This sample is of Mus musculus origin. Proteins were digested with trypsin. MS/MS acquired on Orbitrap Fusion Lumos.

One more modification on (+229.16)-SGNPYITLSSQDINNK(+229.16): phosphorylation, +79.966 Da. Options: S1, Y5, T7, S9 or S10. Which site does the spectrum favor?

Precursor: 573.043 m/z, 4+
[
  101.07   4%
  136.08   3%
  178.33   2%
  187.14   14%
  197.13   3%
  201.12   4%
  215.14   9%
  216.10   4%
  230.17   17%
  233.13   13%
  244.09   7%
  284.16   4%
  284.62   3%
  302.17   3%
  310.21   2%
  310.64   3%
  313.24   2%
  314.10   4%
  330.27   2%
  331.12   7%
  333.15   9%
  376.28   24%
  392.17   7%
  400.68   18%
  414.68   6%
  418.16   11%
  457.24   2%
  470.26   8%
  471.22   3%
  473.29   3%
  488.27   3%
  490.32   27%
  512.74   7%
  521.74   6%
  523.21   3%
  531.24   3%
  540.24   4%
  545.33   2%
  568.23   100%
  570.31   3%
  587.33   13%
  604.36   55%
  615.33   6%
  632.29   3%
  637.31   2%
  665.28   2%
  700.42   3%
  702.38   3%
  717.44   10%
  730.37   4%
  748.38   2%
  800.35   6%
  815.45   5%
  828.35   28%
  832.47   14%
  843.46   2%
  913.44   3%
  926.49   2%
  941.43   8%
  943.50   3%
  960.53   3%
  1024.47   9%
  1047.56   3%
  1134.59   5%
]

S1 fits b3 at 568.23 and b4 at 665.28; the alternative, Y5, fails to. The ion evidence from b3 at 568.23, b5 at 828.35 and b6 at 941.43 matches a modified S1 and not a modification on T7. Localization to S1 is in line with b3 at 568.23, b5 at 828.35 and b6 at 941.43; localization to S9 is not. The modification resides on S1; written in full, (+229.16)-S(+79.97)GNPYITLSSQDINNK(+229.16).

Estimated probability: 0.99
Peak annotations: y1 = 376.28; y2 = 490.32; y3 = 604.36; y4 = 717.44; y5 = 832.47; y6 = 960.53; y7 = 1047.56; y8 = 1134.59; b3 = 568.23; b4 = 665.28; b5 = 828.35; b6 = 941.43; y2-NH3 = 473.29; y3-NH3 = 587.33; y4-NH3 = 700.42; y5-NH3 = 815.45; y6-NH3 = 943.50; b3-H3PO4 = 470.26; b5-H3PO4 = 730.37; b6-H3PO4 = 843.46; b7-H2O = 1024.47; a3 = 540.24; a5 = 800.35; a6 = 913.44; int(IT-CO) = 187.14; int(IT-H2O) = 197.13; int(LS) = 201.12; int(IT) = 215.14; int(SQ) = 216.10; int(QD) = 244.09; int(TLS-H2O) = 284.16; int(TLS) = 302.17; int(SQD) = 331.12; int(SSQD) = 418.16; int(QDIN) = 471.22; imm. Q = 101.07; imm. Y = 136.08; intact tag = 230.17